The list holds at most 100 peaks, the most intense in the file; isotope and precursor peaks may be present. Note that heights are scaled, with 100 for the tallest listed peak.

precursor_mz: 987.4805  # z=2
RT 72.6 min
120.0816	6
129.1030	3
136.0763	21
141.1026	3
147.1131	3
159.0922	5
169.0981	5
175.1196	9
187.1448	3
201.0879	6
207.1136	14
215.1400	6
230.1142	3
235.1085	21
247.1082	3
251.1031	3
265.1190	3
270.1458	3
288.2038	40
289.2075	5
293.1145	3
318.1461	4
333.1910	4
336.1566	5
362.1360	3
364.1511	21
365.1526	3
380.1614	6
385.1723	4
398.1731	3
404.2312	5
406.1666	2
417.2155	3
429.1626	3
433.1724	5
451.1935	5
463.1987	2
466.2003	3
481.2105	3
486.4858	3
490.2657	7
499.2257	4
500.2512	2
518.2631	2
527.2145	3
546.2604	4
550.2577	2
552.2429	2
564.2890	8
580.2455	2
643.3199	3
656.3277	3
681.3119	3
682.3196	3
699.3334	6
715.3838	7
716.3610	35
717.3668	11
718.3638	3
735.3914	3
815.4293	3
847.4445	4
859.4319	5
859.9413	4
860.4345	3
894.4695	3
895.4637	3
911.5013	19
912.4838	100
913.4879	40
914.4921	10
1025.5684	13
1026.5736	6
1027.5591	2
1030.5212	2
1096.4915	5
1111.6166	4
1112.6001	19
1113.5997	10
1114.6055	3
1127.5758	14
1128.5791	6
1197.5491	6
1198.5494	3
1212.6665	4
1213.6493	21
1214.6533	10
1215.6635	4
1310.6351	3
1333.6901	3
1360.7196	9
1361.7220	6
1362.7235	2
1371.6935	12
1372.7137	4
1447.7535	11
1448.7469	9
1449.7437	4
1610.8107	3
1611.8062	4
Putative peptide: YAEYSFTSLPVPESN(+0.98)LR
Probability: 0.99
Calculated mass: 1972.9418 Da; Backbone bonds with an ion: 13 of 16; Source protein: Telomere-associated protein RIF1 (RIF1, Q5UIP0); Position in protein: 1659-1675; Organism: Homo sapiens; Measured neutral mass: 1972.946 Da
Fragment ions: 120.08 [imm(F)], 136.08 [imm(Y)], 175.12 [y1], 201.09 [int(AE)], 207.11 [a2], 235.11 [b2], 251.10 [int(YS)], 265.12 [int(EY-CO)], 288.20 [y2], 289.21 [y2 13C], 293.11 [int(EY)], 336.16 [a3], 364.15 [b3], 365.15 [b3 13C], 380.16 [int(YSF-H2O)], 398.17 [int(YSF)], 429.16 [int(PESN(+0.98))], 490.27 [y4], 527.21 [b4], 699.33 [y6-NH3], 716.36 [y6], 717.37 [y6 13C], 718.36 [y6 13C2], 815.43 [y7], 894.47 [y8-H2O], 895.46 [y8-NH3], 912.48 [y8], 913.49 [y8 13C], 914.49 [y8 13C2], 1025.57 [y9], 1026.57 [y9 13C], 1112.60 [y10], 1113.60 [y10 13C], 1114.61 [y10 13C2], 1213.65 [y11], 1214.65 [y11 13C], 1215.66 [y11 13C2], 1360.72 [y12], 1361.72 [y12 13C], 1362.72 [y12 13C2], 1447.75 [y13], 1448.75 [y13 13C], 1449.74 [y13 13C2], 1610.81 [y14], 1611.81 [y14 13C]

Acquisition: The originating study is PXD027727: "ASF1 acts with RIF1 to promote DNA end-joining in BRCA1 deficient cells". The sample was sourced from Homo sapiens. Sample details: strain: HEK293T; material: cells; genotype: SFB tag knock-in at endogenous RIF1 N-terminus; treatment: bait: SFB-RIF1; extract: chromatin fraction, tandem affinity purification. Enzyme used for proteolysis: trypsin. Spectra were acquired by HCD fragmentation; the instrument was Q Exactive HF.